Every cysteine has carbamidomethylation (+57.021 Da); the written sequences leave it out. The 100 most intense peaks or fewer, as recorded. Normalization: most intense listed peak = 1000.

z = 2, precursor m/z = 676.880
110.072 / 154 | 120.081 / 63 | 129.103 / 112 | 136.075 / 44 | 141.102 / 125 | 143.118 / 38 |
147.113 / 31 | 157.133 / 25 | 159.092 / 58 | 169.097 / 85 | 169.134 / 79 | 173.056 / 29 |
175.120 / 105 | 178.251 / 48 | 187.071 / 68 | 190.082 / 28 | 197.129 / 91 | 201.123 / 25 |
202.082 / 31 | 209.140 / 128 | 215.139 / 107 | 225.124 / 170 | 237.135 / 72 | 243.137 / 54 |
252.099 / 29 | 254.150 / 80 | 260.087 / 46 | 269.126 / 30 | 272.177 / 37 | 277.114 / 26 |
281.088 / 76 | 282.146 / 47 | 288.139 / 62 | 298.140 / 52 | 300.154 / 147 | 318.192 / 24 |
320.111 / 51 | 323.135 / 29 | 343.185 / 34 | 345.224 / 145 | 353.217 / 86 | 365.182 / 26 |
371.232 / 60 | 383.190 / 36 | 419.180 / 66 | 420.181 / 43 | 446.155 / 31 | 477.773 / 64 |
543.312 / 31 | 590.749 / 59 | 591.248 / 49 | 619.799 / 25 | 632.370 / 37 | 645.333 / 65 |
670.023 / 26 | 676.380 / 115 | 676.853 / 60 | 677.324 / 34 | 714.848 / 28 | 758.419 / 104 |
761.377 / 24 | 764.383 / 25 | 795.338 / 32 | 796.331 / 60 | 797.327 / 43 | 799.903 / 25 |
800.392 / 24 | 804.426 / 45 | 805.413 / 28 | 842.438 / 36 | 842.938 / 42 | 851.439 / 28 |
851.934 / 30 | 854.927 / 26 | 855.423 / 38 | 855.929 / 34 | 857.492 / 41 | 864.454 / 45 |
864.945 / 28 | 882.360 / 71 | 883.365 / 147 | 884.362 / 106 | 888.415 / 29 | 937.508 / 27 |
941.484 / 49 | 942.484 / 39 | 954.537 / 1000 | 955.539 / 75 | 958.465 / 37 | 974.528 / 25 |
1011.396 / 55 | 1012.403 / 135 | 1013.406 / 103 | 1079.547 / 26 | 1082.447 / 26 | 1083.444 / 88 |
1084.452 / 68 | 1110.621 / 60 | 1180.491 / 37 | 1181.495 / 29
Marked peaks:
mz,ion
175.120,y1
215.139,a2
225.124,b2-H2O
243.137,b2
254.150,int GVP
282.146,b3-H2O
300.154,b3
345.224,y3
353.217,int GVPV
477.773,y9^2
645.333,y6
758.419,y7
857.492,y8
937.508,y9-NH3
954.537,y9
955.539,y9 13C
1110.621,y11
Leading candidate: ELGVPVINADGLR
Confidence: almost certain
Formula: C59H101N17O19
Bond coverage: 8 of 12
Residues the ladder does not order: E1-L2, N8-D10, G11-L12

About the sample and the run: The sample was prepared from Moorella thermoacetica ATCC 39073. Experimental condition: strain: ATCC 39073. Proteins were proteolysed with trypsin. Instrument: Orbitrap Fusion Lumos, HCD.